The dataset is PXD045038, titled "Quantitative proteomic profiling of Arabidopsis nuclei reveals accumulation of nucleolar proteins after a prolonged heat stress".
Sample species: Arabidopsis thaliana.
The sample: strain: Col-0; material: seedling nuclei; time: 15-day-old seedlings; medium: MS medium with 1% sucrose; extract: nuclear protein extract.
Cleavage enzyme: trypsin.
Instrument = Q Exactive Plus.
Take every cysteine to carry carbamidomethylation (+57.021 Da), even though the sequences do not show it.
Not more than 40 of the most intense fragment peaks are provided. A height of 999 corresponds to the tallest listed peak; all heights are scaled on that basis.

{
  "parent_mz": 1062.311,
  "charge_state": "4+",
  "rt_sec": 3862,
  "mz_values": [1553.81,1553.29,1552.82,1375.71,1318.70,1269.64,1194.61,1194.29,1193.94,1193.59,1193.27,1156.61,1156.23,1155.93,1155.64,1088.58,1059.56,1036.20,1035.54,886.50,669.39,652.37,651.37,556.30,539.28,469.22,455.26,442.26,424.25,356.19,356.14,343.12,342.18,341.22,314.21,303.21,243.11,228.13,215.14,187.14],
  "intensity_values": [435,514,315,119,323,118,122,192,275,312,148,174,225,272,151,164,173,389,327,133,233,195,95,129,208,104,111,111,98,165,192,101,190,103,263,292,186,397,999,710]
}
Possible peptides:
1. TLVQNLLDSSAPEELPNHLTLHTFQYEGLVNQIIDRK (0.90)
Formula: C189H301N51O60
Bonds covered: 9 of 36
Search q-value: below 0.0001
From protein: Small ribosomal subunit protein uS4c (rps4, P56799)
Species: Arabidopsis thaliana
Neutral mass: 4245.215 Da
Peak labels: 215.14 [b2]; 187.14 [a2]; 228.13 [VQ internal]; 1035.54 [y26^3]; 1318.70 [y22^2]; 1552.82 [y26^2]; 303.21 [y2]; 314.21 [b3]; 669.39 [b6]; 539.28 [b5-NH3]; 652.37 [b6-NH3]; 356.14 [PEE internal]; 342.18 [VQN internal]; 243.11 [QN internal]; 356.19 [QNL internal]; 1193.27 [y31^3]; 886.50 [y7]; 556.30 [b5]; 442.26 [b4]; 424.25 [b4-H2O]; 651.37 [b6-H2O]